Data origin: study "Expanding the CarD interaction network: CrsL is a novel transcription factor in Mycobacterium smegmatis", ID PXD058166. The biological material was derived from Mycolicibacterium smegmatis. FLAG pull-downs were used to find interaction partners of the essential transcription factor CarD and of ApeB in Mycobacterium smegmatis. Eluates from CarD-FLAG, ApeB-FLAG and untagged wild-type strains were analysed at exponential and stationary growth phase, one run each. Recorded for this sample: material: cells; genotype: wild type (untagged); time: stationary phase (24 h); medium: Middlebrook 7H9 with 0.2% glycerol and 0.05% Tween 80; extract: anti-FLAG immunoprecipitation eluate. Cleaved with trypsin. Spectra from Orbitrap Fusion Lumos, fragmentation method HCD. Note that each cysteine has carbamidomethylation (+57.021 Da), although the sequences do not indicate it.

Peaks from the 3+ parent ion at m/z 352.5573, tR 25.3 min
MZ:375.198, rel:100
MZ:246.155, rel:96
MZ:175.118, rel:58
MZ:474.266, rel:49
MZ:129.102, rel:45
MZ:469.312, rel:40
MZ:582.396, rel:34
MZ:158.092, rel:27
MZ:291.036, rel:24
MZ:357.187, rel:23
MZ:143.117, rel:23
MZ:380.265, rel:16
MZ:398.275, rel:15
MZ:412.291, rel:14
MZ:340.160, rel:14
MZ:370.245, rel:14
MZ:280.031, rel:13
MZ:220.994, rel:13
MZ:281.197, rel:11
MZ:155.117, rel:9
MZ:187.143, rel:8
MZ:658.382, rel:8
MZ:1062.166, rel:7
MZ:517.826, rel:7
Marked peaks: 175.118 [y1 +R]; 246.155 [y2 +A]; 375.198 [y3 +E]; 474.266 [y4 +V]; 658.382 [y6 +AL]; 398.275 [b4]; 469.312 [b5 +A]; 582.396 [b6 +L]; 158.092 [y1-NH3]; 357.187 [y3-H2O]; 281.197 [b3-H2O]; 380.265 [b4-H2O]; 143.117 [a2]; 412.291 [internal LKVA]
Match: GLKVALVEAR 0.99
Elemental formula: C47H86N14O13; Mass error: +0.2 ppm; Intensity explained: 77%; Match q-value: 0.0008; Protein: Glycerol-3-phosphate dehydrogenase (MSMEG_1736, A0QT70); Position in protein: 54-63; Order not fixed by the main ion series: G1-V4